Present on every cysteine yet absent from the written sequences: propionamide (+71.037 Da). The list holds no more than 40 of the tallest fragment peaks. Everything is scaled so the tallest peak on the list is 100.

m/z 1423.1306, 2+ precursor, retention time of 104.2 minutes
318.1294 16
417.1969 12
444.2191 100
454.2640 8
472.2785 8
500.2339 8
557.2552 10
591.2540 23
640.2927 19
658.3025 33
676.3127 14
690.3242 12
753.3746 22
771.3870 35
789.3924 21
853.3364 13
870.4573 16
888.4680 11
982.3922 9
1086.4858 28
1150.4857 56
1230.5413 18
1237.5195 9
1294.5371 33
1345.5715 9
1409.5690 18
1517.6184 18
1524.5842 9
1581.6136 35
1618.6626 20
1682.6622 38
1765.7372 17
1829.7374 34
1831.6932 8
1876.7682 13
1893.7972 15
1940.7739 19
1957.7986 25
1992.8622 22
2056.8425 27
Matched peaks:
* 318.1294 = b3
* 417.1969 = b4
* 444.2191 = y4
* 500.2339 = b5-H2O
* 557.2552 = b6-H2O
* 591.2540 = y5
* 658.3025 = b7-H2O
* 676.3127 = b7
* 690.3242 = y6
* 771.3870 = b8-H2O
* 789.3924 = b8
* 870.4573 = b9-H2O
* 888.4680 = b9
* 982.3922 = y8
* 1086.4858 = y10-CH4SO
* 1150.4857 = y10
* 1230.5413 = y12-CH4SO
* 1237.5195 = y11
* 1294.5371 = y12
* 1345.5715 = y13-CH4SO
* 1409.5690 = y13
* 1517.6184 = y15-CH4SO
* 1524.5842 = y14
* 1581.6136 = y15
* 1618.6626 = y16-CH4SO
* 1682.6622 = y16
* 1765.7372 = y17-CH4SO
* 1829.7374 = y17
* 1893.7972 = y18-CH4SO
* 1940.7739 = y18-NH3
* 1957.7986 = y18
* 1992.8622 = y19-CH4SO
* 2056.8425 = y19
Suggested sequence: TTDVTGTIVQFTGDDGSPAEM[Dioxidation]VM[Oxidation]PGDR
P(correct): 0.85
Close rivals: another sequence or form (0.15)
PTMs: dioxidation on M21 and oxidation on M23 | Chemical formula: C116H185N31O48S2 | Calculated monoisotopic mass: 2844.2430 Da | Error: +1.3 ppm | Explained intensity: 89% | Neutral mass: 2844.247 Da

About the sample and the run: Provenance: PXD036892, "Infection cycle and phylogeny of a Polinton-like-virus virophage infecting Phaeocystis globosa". Sample conditions: method: Q Exactive HF. The proteins underwent trypsin digestion. Fragmentation mode: HCD.